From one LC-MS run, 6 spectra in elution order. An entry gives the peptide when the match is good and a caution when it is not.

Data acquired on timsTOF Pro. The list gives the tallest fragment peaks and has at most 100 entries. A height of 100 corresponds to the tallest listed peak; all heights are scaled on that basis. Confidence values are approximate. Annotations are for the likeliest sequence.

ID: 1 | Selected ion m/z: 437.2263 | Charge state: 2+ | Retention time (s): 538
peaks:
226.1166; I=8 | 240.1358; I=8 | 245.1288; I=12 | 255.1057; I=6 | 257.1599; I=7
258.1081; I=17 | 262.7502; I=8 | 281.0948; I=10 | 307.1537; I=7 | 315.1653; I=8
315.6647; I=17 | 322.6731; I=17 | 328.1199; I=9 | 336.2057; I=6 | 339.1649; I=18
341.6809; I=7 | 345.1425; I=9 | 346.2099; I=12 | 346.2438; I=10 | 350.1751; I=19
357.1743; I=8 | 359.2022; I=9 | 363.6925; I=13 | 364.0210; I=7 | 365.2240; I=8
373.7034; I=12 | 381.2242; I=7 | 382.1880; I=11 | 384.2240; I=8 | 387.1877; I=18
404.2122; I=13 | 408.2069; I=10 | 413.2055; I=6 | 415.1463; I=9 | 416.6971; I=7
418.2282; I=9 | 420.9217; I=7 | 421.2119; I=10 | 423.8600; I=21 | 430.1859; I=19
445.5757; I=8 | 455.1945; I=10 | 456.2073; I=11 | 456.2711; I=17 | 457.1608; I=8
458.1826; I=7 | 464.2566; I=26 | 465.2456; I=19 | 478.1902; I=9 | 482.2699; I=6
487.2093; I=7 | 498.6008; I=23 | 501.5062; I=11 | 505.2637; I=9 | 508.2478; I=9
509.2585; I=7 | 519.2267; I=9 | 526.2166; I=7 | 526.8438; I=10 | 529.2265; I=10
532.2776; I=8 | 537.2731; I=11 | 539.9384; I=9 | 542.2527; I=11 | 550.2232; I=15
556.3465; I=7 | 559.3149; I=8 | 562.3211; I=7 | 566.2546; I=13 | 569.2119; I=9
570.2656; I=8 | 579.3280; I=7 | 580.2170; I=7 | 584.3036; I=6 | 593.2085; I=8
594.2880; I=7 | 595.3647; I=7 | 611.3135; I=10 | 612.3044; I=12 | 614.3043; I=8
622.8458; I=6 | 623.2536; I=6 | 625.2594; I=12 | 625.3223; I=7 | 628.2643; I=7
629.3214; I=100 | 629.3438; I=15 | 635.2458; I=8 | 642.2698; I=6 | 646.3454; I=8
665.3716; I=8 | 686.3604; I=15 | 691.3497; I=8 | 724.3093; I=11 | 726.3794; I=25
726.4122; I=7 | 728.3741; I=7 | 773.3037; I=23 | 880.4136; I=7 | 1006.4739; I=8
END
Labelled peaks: 404.2122 [y3 +KQE], 532.2776 [y4 +Q], 629.3214 [y5 +P], 315.1653 [y5^2], 363.6925 [y6^2 +P], 245.1288 [b2 +FP], 726.3794 [b6], 258.1081 [y2-18], 387.1877 [y3-17], 611.3135 [y5-18], 612.3044 [y5-17], 482.2699 [int(PQKQ)]
Top candidate: FPPQKQE
Match confidence: secure

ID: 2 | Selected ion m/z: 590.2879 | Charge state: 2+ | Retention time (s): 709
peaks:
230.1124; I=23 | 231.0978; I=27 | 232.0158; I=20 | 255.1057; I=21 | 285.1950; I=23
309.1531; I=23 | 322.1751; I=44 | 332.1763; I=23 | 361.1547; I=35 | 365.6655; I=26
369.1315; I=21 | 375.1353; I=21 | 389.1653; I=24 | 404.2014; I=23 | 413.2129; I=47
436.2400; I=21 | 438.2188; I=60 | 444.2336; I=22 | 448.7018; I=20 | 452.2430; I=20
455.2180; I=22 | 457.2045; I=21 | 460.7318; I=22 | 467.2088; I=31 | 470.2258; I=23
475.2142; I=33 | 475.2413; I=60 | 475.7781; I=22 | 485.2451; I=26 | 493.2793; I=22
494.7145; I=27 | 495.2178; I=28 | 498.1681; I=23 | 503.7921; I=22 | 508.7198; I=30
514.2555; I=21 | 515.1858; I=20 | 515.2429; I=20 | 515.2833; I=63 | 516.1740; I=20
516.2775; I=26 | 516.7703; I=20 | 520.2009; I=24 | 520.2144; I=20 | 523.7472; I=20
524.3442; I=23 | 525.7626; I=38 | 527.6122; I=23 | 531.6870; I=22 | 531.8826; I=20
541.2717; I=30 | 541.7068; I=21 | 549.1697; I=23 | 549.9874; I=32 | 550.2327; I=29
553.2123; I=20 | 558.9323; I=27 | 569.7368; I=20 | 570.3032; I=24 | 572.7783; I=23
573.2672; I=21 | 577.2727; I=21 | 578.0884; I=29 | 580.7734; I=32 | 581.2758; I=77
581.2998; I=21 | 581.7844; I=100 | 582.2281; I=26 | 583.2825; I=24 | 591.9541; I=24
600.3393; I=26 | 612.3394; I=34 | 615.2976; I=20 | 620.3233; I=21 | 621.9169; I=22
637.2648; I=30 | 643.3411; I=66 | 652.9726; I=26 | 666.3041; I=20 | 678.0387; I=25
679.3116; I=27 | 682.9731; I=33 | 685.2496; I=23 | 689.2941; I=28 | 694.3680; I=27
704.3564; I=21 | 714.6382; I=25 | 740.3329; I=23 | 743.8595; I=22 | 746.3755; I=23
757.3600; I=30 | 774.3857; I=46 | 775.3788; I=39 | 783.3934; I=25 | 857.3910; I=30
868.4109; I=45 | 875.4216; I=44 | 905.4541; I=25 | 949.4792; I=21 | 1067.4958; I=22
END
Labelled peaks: 515.2833 [b5], 643.3411 [b6 +Q], 322.1751 [b6^2], 774.3857 [b7 +M], 875.4216 [b8 +T], 438.2188 [b8^2], 230.1124 [y2-18], 231.0978 [y2-17], 389.1653 [y4-17], 757.3600 [b7-17], 361.1547 [int(QMT)], 375.1353 [int(DQM)]
Top candidate: LKASDQMTGQT
Match confidence: uncertain

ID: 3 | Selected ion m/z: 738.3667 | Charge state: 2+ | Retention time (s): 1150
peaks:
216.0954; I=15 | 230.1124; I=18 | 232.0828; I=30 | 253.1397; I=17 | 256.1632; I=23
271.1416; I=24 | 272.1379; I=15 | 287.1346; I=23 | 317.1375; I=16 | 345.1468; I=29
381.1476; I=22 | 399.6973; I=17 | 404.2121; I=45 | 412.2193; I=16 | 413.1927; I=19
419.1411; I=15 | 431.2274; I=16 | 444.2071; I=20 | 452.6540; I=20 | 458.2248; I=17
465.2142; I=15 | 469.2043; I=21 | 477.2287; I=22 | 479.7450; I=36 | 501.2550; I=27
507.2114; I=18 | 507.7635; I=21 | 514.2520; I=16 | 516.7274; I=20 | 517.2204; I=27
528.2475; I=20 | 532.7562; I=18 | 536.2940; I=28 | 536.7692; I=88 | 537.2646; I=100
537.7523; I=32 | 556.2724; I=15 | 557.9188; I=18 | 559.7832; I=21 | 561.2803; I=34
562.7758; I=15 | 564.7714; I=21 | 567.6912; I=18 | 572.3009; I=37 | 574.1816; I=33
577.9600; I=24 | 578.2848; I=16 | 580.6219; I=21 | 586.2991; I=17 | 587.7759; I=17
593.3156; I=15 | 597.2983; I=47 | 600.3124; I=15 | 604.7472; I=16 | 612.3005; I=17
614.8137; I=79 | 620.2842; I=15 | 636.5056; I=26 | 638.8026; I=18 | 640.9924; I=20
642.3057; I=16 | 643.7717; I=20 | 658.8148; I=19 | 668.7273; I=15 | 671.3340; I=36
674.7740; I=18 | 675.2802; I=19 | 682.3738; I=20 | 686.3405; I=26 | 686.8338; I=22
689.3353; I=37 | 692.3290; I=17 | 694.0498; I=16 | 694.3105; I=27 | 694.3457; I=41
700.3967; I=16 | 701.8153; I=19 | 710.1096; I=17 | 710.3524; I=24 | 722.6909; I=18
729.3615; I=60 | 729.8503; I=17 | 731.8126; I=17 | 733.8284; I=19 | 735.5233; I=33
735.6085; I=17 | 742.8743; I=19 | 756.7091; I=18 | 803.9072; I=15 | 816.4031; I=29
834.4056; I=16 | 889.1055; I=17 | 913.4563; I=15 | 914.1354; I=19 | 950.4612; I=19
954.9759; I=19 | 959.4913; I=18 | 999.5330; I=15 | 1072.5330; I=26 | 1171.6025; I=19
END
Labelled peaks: 404.2121 [y5], 345.1468 [b4], 458.2248 [b5 +I], 816.4031 [b8 +KET], 479.7450 [b10^2 +AA], 1072.5330 [b11 +N], 536.7692 [b11^2], 1171.6025 [b12 +V], 586.2991 [b12^2], 614.8137 [b13^2 +G], 287.1346 [y4-18], 501.2550 [y11-17^2], 694.3457 [y15-17^2], 399.6973 [b8-18^2], 528.2475 [b11-17^2], 230.1124 [a3], 729.3615 [precursor-18^2], 729.8503 [precursor-17^2], 271.1416 [int(NVG)]
Top candidate: AGESIKETAANVGASA
Match confidence: uncertain

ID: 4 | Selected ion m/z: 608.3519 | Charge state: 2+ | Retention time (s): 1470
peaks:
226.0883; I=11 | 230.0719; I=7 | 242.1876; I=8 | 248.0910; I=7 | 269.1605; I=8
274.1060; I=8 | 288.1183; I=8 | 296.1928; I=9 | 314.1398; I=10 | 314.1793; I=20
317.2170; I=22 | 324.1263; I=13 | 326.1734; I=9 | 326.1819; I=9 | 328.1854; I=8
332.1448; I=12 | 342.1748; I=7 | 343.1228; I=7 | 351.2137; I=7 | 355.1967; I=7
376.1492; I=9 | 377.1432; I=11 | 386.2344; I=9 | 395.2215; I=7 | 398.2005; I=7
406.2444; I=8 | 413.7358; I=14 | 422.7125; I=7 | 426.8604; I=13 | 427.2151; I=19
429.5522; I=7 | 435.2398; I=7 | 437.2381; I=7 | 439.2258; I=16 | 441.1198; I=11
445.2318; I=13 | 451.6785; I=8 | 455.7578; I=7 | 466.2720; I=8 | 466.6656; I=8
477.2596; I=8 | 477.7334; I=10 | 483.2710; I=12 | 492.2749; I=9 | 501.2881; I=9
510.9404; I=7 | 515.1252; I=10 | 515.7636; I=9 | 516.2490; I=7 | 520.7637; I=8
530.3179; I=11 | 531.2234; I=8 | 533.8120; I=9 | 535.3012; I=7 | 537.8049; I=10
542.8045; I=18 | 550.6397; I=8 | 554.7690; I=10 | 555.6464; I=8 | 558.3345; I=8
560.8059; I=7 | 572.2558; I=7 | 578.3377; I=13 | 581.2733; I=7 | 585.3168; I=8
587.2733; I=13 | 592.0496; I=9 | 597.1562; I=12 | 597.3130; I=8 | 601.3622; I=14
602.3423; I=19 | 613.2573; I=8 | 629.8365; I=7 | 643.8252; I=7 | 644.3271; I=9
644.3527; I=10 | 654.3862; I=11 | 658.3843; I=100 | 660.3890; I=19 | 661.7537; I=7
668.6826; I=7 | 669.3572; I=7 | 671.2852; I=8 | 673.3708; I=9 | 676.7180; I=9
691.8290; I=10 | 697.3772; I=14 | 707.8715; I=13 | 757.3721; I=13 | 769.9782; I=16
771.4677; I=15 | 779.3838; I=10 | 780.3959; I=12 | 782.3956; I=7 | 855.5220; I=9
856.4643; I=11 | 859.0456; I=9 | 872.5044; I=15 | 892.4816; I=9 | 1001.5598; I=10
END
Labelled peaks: 317.2170 [y3 +LGK], 601.3622 [y6 +GQV], 658.3843 [y7 +G], 771.4677 [y8 +L], 386.2344 [y8^2], 872.5044 [y9 +T], 1001.5598 [y10 +E], 501.2881 [y10^2], 445.2318 [b4], 492.2749 [y10-18^2], 542.8045 [y11-18^2], 326.1734 [b3-18], 427.2151 [b4-18], 597.3130 [b6-18], 782.3956 [b8-18], 332.1448 [int(TET)], 342.1748 [int(GGQV)]
Top candidate: ITETLGGQVLGK
Match confidence: secure

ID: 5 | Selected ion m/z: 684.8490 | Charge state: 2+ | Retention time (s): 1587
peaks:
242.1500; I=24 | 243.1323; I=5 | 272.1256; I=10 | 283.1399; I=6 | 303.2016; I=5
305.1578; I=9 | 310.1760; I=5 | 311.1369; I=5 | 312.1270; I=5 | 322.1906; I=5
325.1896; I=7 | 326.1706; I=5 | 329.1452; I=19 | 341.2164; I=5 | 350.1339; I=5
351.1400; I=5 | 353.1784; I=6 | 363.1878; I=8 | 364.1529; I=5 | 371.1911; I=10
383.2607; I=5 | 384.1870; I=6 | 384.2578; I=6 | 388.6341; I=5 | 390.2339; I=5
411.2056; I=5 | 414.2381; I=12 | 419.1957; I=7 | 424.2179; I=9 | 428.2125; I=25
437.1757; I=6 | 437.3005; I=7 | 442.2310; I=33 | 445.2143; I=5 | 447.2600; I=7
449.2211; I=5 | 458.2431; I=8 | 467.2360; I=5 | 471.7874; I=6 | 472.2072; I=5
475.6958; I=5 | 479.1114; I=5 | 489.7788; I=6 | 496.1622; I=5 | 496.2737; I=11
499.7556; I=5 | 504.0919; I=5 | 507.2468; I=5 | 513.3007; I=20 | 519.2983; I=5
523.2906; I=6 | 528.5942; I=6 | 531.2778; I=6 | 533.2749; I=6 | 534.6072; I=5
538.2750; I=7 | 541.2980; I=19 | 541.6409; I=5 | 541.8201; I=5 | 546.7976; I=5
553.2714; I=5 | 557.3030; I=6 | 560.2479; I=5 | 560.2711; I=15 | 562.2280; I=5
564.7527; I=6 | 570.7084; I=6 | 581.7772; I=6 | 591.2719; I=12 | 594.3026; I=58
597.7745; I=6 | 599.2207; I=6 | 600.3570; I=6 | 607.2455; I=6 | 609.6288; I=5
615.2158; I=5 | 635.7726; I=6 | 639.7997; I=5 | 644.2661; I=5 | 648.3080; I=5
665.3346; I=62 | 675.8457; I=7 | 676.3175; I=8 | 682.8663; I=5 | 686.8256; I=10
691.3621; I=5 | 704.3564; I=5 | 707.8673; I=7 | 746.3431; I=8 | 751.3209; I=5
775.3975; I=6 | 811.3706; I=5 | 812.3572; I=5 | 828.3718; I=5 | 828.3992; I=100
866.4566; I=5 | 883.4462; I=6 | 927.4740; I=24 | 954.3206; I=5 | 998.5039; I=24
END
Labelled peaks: 322.1906 [y2 +FR], 594.3026 [y5 +GTN], 665.3346 [y6 +A], 828.3992 [y7 +Y], 927.4740 [y8 +V], 998.5039 [y9 +A], 499.7556 [y9^2], 242.1500 [b3 +LGA], 371.1911 [b4 +E], 442.2310 [b5 +A], 541.2980 [b6 +V], 704.3564 [b7 +Y], 775.3975 [b8 +A], 305.1578 [y2-17], 648.3080 [y6-17], 811.3706 [y7-17], 353.1784 [b4-18], 424.2179 [b5-18], 523.2906 [b6-18], 513.3007 [a6], 675.8457 [precursor-18^2], 272.1256 [int(AEA)], 329.1452 [int(GAEA)]
Top candidate: LGAEAVYAGTNFR
Match confidence: secure

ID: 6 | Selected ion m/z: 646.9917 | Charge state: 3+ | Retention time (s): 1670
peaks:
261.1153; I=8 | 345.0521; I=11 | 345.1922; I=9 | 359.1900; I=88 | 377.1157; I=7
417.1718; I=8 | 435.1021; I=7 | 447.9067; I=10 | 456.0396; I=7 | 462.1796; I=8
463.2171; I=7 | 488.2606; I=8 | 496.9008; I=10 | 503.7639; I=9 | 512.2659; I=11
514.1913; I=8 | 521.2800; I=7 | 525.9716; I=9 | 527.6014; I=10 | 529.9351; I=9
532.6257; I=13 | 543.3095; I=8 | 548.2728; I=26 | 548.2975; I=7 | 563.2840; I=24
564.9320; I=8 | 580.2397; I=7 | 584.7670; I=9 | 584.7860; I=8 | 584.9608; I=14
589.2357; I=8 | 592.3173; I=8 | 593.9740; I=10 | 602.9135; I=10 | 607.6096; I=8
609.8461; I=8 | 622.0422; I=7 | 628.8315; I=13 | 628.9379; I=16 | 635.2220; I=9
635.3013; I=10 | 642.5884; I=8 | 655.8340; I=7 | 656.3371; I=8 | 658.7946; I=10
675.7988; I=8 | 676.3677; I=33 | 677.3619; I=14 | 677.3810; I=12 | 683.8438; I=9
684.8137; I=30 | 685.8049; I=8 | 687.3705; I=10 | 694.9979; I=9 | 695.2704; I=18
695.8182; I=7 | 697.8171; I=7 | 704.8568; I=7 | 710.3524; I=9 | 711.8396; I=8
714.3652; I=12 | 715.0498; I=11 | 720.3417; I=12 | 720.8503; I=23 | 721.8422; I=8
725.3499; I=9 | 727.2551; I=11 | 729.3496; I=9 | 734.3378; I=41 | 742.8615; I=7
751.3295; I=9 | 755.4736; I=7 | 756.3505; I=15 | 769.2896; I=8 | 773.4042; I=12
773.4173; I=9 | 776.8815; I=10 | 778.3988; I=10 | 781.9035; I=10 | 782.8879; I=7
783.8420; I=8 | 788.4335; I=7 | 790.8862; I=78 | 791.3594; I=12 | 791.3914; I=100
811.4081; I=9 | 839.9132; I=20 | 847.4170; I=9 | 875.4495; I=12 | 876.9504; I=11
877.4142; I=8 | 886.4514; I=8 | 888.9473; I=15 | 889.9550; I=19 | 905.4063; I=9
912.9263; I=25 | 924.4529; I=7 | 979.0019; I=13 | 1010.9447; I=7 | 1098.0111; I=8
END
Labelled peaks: 359.1900 [y4], 580.2397 [b5], 695.2704 [b6 +D], 905.4063 [b8 +PI], 684.8137 [b12^2], 734.3378 [b13^2 +V], 790.8862 [b14^2 +L], 888.9473 [b16^2 +PV], 675.7988 [b12-18^2], 725.3499 [b13-18^2], 877.4142 [a8], 791.3914 [b14^2 M+1]
Top candidate: HQADQDPIKYGDVLPVSG
Match confidence: probable